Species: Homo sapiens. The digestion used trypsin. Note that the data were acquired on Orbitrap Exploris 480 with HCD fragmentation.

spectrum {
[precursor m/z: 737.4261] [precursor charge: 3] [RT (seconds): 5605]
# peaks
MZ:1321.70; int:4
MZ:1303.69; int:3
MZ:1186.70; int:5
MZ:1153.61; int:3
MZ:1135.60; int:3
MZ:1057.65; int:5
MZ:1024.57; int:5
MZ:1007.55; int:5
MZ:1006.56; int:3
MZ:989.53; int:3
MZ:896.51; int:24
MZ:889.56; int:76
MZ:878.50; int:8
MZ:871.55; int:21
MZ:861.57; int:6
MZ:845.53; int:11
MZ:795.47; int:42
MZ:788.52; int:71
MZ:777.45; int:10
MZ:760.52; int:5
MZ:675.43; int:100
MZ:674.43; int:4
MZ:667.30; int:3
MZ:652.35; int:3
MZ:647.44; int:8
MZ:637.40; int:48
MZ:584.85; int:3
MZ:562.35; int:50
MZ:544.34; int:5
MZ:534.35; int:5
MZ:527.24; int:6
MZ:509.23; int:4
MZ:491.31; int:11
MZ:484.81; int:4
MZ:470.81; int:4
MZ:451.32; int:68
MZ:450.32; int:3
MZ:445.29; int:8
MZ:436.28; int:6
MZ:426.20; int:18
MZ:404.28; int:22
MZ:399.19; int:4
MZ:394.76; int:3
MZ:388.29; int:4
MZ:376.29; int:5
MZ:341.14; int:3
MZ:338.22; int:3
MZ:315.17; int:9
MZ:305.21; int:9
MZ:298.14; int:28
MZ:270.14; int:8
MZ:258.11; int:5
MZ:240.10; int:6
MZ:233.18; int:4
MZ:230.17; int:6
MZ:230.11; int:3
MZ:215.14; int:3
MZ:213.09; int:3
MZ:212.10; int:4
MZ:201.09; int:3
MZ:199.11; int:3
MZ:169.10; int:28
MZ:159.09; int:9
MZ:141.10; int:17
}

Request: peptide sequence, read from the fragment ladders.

Neutral precursor mass: 2209.256 Da, from m/z 737.4261 at charge 3+.

y series, reading in from the C-terminus, initial value water plus a proton (19.018):
y1 451.32: +432.30 = K(+304.21)
y2 637.40: +186.08 = W
y4 795.47: +158.07 = a gap that may be A + S, or G + T (this step gives no order)
y5 896.51: +101.04 = T
y6 1024.57: +128.06 = Q
y7 1153.61: +129.04 = E
y9 1321.70: +168.09 = a gap that may be A + P (this step gives no order)
Last y ion to whole peptide (MH+): 888.56 = a gap, not read here

We read the b series from the N-terminus, starting from a proton (1.007):
b1 404.28: +403.27 = V with the terminal +304.21
b2 491.31: +87.03 = S
b3 562.35: +71.04 = A
b4 675.43: +113.08 = L/I
b5 788.52: +113.09 = L/I
b6 889.56: +101.04 = T
b8 1057.65: +168.09 = a gap that may be A + P (this step gives no order)
b9 1186.70: +129.05 = E

From these steps alone: (+304.21)-VSALLT<gap 168.09>EQT<gap 158.07>WK(+304.21). Leu and Ile weigh the same, so both are written L.

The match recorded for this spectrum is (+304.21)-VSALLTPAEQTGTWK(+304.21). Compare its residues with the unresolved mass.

The gap of 168.09 is PA, calculated 168.090.
The gap of 158.07 is GT, calculated 158.069.
Its calculated mass is 2209.260 Da, and the precursor gives 2209.256.

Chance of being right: 99%
Fragment matches:
141.10	PA-28 internal
159.09	Imm-W
169.10	PA internal
199.11	TP internal
201.09	AE internal
212.10	QT-18 internal
215.14	LT internal
230.11	QT internal
240.10	EQ-18 internal
258.11	EQ internal
270.14	TPA internal
298.14	PAE internal
305.21	tag ion
376.29	a1
399.19	TPAE internal
404.28	b1
426.20	PAEQ internal
451.32	y1
491.31	b2
527.24	PAEQT internal
534.35	a3
544.34	b3-18
562.35	b3
637.40	y2
647.44	a4
652.35	y9-18^2
675.43	b4
760.52	a5
777.45	y4-18
788.52	b5
795.47	y4
861.57	a6
871.55	b6-18
878.50	y5-18
889.56	b6
896.51	y5
1006.56	y6-18
1007.55	y6-17
1024.57	y6
1057.65	b8
1135.60	y7-18
1153.61	y7
1186.70	b9
1303.69	y9-18
1321.70	y9